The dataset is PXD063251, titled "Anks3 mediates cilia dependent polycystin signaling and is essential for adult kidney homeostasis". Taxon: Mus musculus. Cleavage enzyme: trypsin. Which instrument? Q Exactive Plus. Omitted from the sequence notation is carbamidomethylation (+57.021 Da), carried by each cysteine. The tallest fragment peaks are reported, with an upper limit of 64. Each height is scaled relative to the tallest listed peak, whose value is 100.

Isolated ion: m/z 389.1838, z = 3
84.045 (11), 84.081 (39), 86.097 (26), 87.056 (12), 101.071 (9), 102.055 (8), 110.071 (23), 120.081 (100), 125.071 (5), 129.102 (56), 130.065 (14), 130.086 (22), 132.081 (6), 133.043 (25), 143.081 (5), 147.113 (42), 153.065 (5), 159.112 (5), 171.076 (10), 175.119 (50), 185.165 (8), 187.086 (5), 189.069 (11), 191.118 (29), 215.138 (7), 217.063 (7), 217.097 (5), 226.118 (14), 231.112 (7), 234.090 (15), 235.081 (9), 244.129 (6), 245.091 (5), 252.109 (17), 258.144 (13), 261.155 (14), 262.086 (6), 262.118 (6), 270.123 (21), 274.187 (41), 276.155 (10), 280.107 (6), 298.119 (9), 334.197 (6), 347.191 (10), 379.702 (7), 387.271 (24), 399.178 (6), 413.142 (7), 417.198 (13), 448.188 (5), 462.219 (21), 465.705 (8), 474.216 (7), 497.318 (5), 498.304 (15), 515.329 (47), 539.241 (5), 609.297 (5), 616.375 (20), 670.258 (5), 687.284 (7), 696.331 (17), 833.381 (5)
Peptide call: AFNHSSNFNK
Est. probability: 99%
PTMs: none | Elemental formula: C51H72N16O16 | Matched intensity: 44% | Bond coverage: 6 of 9 | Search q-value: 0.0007 | Species: Mus musculus | Neutral mass: 1164.530 Da | Stretches of unproven order: A1-F2, S6-F8
Annotation: 120.081 [Imm-F]; 129.102 [y1-H2O]; 147.113 [y1]; 84.081 [Imm-K-NH3]; 191.118 [a2]; 110.071 [Imm-H]; 130.086 [y1-NH3]; 270.123 [b5-H2O++]; 696.331 [y6]; 261.155 [y2]; 417.198 [y7++]; 87.056 [Imm-N]; 465.705 [y8-NH3++]; 474.216 [y8++]; 244.129 [y2-NH3]; 399.178 [internal FNH]; 609.297 [y5]; 539.241 [b5-H2O]; 833.381 [y7]